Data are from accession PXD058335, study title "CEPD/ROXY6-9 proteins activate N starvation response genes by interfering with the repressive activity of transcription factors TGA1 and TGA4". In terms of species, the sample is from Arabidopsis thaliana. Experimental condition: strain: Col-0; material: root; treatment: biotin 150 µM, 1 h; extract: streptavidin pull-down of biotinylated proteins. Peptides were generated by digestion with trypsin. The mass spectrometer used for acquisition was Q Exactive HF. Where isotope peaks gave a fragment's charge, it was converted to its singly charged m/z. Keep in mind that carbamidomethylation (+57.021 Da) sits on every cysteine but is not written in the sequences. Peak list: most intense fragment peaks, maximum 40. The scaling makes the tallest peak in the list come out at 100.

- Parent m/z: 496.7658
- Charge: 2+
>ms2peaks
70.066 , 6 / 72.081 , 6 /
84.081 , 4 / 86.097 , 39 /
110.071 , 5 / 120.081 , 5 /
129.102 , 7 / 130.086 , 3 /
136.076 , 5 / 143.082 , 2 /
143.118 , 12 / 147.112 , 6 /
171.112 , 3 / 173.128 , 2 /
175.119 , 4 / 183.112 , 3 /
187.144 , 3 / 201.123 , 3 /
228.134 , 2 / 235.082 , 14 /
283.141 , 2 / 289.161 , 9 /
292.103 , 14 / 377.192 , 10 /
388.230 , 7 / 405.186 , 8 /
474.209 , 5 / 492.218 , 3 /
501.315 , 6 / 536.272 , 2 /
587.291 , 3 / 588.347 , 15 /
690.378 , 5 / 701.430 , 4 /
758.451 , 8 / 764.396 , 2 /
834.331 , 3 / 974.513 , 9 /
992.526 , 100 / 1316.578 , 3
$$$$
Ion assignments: y1 +R 175.119, y3 +GG 289.161, y4 +V 388.230, y5 +L 501.315, y6 +S 588.347, y7 +L 701.430, y8 +G 758.451, b2 +HN(-nh3) 235.082, b3 +G 292.103, b4 +L 405.186, b5 +S 492.218, b5-H2O 474.209, b6-H2O 587.291, a4 377.192, precursor 992.526, int GL-CO 143.118, int GL 171.112, int LS-CO 173.128, int LS-H2O 183.112, int LS 201.123, imm(V) 72.081, imm(L/I) 86.097, imm(H) 110.071
First choice: HN(-nh3)GLSLVGGR (prob. 75%)